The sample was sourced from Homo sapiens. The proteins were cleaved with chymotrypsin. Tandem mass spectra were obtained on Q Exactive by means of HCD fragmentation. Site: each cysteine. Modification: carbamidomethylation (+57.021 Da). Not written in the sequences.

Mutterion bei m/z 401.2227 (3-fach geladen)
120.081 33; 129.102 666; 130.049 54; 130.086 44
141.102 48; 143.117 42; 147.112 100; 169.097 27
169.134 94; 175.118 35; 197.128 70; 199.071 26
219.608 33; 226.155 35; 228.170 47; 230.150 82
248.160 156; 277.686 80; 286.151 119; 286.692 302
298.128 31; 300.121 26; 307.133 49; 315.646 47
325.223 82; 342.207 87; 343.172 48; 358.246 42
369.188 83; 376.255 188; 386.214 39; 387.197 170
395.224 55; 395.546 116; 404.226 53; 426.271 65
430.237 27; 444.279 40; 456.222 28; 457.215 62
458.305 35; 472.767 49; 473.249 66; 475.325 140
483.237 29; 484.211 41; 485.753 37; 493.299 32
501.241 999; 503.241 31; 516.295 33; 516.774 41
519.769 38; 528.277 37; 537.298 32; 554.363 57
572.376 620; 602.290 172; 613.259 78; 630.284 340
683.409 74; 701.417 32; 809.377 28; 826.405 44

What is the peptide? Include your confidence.
RETNEPVKTK
How sure: almost certain, 99%

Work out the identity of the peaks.
- 147.112: y1
- 248.160: y2
- 376.255: y3
- 475.325: y4
- 572.376: y5
- 286.692: y5²⁺
- 701.417: y6
- 286.151: b2
- 387.197: b3
- 501.241: b4
- 630.284: b5
- 315.646: b5²⁺
- 826.405: b7
- 528.277: b9²⁺
- 129.102: y1-H2O
- 130.086: y1-NH3
- 230.150: y2-H2O
- 358.246: y3-H2O
- 554.363: y5-H2O
- 277.686: y5-H2O²⁺
- 683.409: y6-H2O
- 342.207: y6-H2O²⁺
- 369.188: b3-H2O
- 484.211: b4-NH3
- 613.259: b5-NH3
- 307.133: b5-NH3²⁺
- 809.377: b7-NH3
- 519.769: b9-NH3²⁺
- 473.249: a4
- 602.290: a5
- 395.546: precursor-NH3³⁺
- 169.134: internal PV-CO
- 197.128: internal PV
- 228.170: internal VK
- 325.223: internal PVK
- 426.271: internal PVKT

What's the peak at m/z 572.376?
The peak at m/z 572.376 is y5: the last 5 residues (PVKTK), charge 1+.

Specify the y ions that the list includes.
y1, y2, y3, y4, y5 and y6.

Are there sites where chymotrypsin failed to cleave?
No missed cleavages.

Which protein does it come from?
X-ray repair cross-complementing protein 6 (XRCC6, P12956), residues 290 to 299.